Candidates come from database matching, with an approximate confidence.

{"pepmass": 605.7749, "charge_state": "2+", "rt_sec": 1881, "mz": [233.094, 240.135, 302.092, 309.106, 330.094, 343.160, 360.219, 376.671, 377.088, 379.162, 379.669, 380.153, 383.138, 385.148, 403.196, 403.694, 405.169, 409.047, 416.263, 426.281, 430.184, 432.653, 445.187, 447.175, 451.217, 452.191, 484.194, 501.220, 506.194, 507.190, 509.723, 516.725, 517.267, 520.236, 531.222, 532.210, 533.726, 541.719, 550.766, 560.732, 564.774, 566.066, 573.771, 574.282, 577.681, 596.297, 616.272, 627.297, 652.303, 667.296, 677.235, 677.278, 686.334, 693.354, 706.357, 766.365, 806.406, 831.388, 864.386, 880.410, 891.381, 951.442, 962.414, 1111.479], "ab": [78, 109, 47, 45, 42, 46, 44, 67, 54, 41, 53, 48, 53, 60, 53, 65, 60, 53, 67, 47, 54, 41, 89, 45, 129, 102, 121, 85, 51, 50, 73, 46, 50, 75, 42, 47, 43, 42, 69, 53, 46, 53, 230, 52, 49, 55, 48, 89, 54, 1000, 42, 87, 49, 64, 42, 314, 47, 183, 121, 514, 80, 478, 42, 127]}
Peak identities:
m/z 520.236: y5+
m/z 667.296: y6+ +F
m/z 766.365: y7+ +V
m/z 880.410: y8+ +N
m/z 951.442: y9+ +A
m/z 1111.479: y10+ +C(+57.02)
m/z 445.187: b4+
Top candidate: VC(+57.02)ANVFC(+57.02)GAGR
How sure: 99%
Modified residues: carbamidomethylation on C2 and carbamidomethylation on C7
Chemical formula: C49H79N17O15S2
Precursor mass error: -2.5 ppm
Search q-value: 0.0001
Precursor neutral mass: 1209.535 Da

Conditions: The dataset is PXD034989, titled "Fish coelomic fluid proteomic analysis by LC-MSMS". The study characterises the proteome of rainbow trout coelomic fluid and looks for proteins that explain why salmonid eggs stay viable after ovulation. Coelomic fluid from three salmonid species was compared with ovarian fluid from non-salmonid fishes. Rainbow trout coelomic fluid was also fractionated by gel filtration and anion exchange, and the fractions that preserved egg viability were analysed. Peptides were produced with trypsin as the protease. Run on timsTOF Pro.